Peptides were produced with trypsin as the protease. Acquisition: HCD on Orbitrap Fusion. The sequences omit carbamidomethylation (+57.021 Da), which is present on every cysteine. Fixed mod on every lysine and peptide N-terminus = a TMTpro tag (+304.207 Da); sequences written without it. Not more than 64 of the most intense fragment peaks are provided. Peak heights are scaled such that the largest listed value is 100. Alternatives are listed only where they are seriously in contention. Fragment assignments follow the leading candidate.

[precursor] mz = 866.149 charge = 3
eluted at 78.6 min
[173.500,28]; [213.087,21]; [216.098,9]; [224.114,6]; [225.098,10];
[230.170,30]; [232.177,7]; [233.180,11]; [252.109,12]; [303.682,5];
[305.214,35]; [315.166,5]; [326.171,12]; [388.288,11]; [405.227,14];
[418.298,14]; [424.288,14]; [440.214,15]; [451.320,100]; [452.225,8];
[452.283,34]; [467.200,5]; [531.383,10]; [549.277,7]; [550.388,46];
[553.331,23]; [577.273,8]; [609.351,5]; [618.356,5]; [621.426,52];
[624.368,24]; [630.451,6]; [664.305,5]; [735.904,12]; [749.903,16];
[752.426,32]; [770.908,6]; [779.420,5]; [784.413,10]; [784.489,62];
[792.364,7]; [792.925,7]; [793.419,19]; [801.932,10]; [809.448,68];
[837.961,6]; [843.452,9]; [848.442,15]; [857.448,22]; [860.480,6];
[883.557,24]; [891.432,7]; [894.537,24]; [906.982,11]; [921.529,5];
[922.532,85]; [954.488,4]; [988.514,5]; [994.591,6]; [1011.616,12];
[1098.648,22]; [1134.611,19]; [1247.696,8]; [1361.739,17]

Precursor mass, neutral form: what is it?
2595.425 Da, where the mass equals 3 times (m/z − 1.00728).

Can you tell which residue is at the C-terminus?
Lysine [K].

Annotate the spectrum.
451.320: y1, 550.388: y2, 621.426: y3, 784.489: y4, 883.557: y5, 1011.616: y6, 1098.648: y7, 618.356: y8++, 837.961: y12++, 452.283: b1, 553.331: b2, 624.368: b3, 752.426: b4, 809.448: b5, 922.532: b6, 1134.611: b8, 1247.696: b9, 1361.739: b10, 749.903: b11++, 793.419: b12++, 857.448: b13++, 906.982: b14++, 988.514: b15++, 994.591: y6-NH3, 609.351: y8-H2O++, 784.413: b12-H2O++, 848.442: b13-H2O++, 424.288: a1, 894.537: a6, 860.480: parent-NH3+++, 213.087: int PD, 216.098: int SQ, 224.114: int NH-CO, 225.098: int HS, 252.109: int NH, 315.166: int SQV, 326.171: int LPD, 440.214: int PDLN, 452.225: int LNHS, 467.200: int NHSQ, 577.273: int PDLNH, 664.305: int PDLNHS, 305.214: cleaved tag

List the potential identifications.
FTAQGLPDLNHSQVYAVK
Certainty: 99%
Other contenders: none close

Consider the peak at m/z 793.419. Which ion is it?
The ion b12++ gives the peak at m/z 793.419; it corresponds to the first 12 residues (FTAQGLPDLNHS), charge 2+.